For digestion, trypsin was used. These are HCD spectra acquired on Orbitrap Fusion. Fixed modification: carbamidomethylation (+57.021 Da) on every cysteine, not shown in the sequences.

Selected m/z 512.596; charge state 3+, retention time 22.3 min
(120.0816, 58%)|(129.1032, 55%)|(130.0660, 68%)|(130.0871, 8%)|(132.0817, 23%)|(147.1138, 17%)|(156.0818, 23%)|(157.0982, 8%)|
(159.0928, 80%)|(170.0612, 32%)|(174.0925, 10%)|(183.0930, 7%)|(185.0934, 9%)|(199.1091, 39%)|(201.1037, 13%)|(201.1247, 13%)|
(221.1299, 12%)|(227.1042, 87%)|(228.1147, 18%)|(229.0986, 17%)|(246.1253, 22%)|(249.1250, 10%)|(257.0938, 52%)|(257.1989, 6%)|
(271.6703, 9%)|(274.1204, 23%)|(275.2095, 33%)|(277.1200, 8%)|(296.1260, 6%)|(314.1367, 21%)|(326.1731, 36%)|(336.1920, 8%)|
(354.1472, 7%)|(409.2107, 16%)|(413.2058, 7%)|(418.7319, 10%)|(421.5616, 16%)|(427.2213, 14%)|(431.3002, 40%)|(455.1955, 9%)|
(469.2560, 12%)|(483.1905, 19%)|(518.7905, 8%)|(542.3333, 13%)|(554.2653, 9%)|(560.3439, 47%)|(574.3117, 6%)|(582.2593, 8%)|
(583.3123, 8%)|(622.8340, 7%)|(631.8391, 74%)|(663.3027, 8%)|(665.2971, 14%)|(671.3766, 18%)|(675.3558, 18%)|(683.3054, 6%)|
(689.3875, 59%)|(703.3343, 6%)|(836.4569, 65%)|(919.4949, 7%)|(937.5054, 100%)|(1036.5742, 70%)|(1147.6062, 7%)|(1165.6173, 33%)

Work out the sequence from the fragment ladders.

A neutral mass of 1534.766 Da follows from the precursor at m/z 512.596 with charge 3+.

In the y series, reading runs from the C-terminus and begins at water plus a proton (19.018):
y1 147.1138: +128.0960 = K
y2 275.2095: +128.0957 = K
y 431.3002: +156.0907 = a gap (could be R, or G + V, in either order)
y 560.3439: +129.0437 = E
y 689.3875: +129.0436 = E
y 836.4569: +147.0694 = F
y 937.5054: +101.0485 = T
y 1036.5742: +99.0688 = V
y 1165.6173: +129.0431 = E
Last y ion to MH+: 370.16 = unidentified residues

Together the steps give [gap 370.16]EVTFEE[gap 156.0907]KK, with each open stretch written as its mass.

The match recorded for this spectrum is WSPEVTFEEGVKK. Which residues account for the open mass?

The gap of 370.16 is WSP, calculated 370.164.
The gap of 156.0907 is GV, calculated 156.090.
Calculated mass 1534.767 Da; observed 1534.766 Da.

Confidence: 0.99
Ions assigned:
120.0816 → Imm-F
129.1032 → y1-H2O
130.0871 → y1-NH3
147.1138 → y1
157.0982 → int GV
159.0928 → Imm-W
185.0934 → int SP
199.1091 → int PE-CO
201.1247 → int VT
221.1299 → int TF-CO
227.1042 → int PE
246.1253 → a2
249.1250 → int TF
257.1989 → y2-H2O
271.6703 → y5-H2O²⁺
274.1204 → b2
275.2095 → y2
277.1200 → int FE
296.1260 → int SPE-H2O
314.1367 → int SPE
326.1731 → int PEV
336.1920 → y6-H2O²⁺
413.2058 → int SPEV
418.7319 → y7²⁺
421.5616 → y11³⁺
427.2213 → int PEVT
431.3002 → y4
469.2560 → y8²⁺
518.7905 → y9²⁺
542.3333 → y5-H2O
560.3439 → y5
574.3117 → y10-H2O²⁺
583.3123 → y10²⁺
622.8340 → y11-H2O²⁺
631.8391 → y11²⁺
671.3766 → y6-H2O
675.3558 → y12²⁺
689.3875 → y6
703.3343 → int PEVTFE
836.4569 → y7
919.4949 → y8-H2O
937.5054 → y8
1036.5742 → y9
1147.6062 → y10-H2O
1165.6173 → y10